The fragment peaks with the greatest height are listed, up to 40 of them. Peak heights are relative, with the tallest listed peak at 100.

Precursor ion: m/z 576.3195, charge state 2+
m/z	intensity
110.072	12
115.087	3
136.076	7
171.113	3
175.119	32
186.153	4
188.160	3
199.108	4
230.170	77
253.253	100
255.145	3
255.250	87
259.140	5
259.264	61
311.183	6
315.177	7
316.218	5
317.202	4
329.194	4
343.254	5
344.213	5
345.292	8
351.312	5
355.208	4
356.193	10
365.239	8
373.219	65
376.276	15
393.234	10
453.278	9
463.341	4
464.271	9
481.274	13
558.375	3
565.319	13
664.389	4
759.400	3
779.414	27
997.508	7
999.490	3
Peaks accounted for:
- immonium Y, 136.08
- y1, 175.12
- intact tag, 230.17
- y2-NH3, 259.14
- y3-H2O, 355.21
- y3-NH3, 356.19
- a1, 365.24
- y3, 373.22
- b1, 393.23
- b2, 464.27
- b3, 565.32
- b4, 664.39
- y7, 759.40
- b5, 779.41
Possible peptides:
* [TMT6plex]-YATVDPTR (99%)
PTMs: a TMT 6/10/11-plex tag on the N-terminus; Formula: C48[13C]4H83N12[15N]O16; Precursor error: +5.1 ppm; Backbone bonds with an ion: 6 of 7; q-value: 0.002

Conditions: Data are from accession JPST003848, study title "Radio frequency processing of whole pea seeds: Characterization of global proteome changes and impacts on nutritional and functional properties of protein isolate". Material from Lathyrus oleraceus subsp. oleraceus was analysed. Experimental condition: material: seed protein isolate. Digestion was done with trypsin. Acquisition instrument: Q Exactive.